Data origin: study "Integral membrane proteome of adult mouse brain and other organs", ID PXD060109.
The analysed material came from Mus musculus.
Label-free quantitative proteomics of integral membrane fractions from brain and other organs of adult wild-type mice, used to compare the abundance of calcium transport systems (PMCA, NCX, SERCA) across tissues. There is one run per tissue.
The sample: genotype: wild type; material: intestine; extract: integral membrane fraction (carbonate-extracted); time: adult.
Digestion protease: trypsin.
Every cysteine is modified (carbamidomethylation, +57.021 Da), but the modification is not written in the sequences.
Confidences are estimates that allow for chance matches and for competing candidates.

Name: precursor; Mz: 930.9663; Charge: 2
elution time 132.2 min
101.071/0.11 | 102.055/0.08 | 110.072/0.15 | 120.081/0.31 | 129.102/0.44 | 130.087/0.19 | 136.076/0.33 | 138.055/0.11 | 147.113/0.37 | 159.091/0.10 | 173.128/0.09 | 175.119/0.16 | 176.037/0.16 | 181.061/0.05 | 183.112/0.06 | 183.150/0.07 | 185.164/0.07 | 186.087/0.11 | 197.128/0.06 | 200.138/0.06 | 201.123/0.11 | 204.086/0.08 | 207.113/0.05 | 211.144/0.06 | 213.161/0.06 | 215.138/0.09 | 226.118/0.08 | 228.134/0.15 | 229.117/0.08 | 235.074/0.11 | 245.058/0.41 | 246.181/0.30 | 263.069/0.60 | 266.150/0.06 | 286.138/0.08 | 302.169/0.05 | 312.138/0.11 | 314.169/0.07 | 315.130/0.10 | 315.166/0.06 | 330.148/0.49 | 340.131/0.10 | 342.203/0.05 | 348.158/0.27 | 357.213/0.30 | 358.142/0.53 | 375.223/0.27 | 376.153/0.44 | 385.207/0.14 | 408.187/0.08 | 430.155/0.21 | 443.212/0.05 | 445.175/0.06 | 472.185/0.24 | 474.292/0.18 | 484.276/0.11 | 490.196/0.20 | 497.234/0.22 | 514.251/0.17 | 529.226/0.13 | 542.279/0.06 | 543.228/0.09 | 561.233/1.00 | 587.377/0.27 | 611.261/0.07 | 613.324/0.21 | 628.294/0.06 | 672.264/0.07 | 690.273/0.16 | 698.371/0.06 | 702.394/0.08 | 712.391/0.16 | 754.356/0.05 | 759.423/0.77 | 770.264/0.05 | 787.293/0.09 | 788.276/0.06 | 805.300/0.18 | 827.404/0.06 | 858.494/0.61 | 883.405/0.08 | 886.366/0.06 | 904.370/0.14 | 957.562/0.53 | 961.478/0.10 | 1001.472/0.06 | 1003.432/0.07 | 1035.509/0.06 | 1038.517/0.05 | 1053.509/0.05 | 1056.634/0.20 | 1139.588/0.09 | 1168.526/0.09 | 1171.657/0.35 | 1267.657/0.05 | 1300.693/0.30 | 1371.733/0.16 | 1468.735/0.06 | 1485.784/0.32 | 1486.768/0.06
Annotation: 102.055 Imm-E, 129.102 y(1)-H2O, 130.087 y(1)-NH3, 147.113 y(1), 185.164 internal LV-CO, 186.087 internal NA, 200.138 internal IN-CO, 201.123 internal S(fo)I-CO, 213.161 internal LV, 228.134 internal IN, 229.117 internal S(fo)I, 235.074 a(2), 245.058 b(2)-H2O, 246.181 y(2), 263.069 b(2), 286.138 internal GDL, 314.169 internal DVV, 315.130 internal NAE, 342.203 internal LVE, 348.158 a(3), 357.213 y(3)-H2O, 358.142 b(3)-H2O, 375.223 y(3), 376.153 b(3), 385.207 internal VGDL, 430.155 internal NAED, 443.212 internal EDVV, 472.185 b(4)-H2O, 474.292 y(4), 490.196 b(4), 497.234 b(5)-CH4SO, 543.228 b(5)-H2O, 561.233 b(5), 587.377 y(5), 672.264 b(6)-H2O, 690.273 b(6), 702.394 y(6), 759.423 y(7), 787.293 b(7)-H2O, 788.276 b(7)-NH3, 805.300 b(7), 858.494 y(8), 886.366 b(8)-H2O, 904.370 b(8), 957.562 y(9), 1003.432 b(9), 1056.634 y(10), 1171.657 y(11), 1300.693 y(12), 1371.733 y(13), 1468.735 y(14)-NH3, 1485.784 y(14)
Candidates, best first: {"M(ox)S(fo)INAEDVVVGDLVEVK": "65%", "(fo)-M(ox)SINAEDVVVGDLVEVK": "20%"}
Same sequence; the site is what is uncertain.
From protein: Sodium/potassium-transporting ATPase subunit alpha-1 (Atp1a1, Q8VDN2)
Residues: 178-194
Measured neutral mass: 1859.918 Da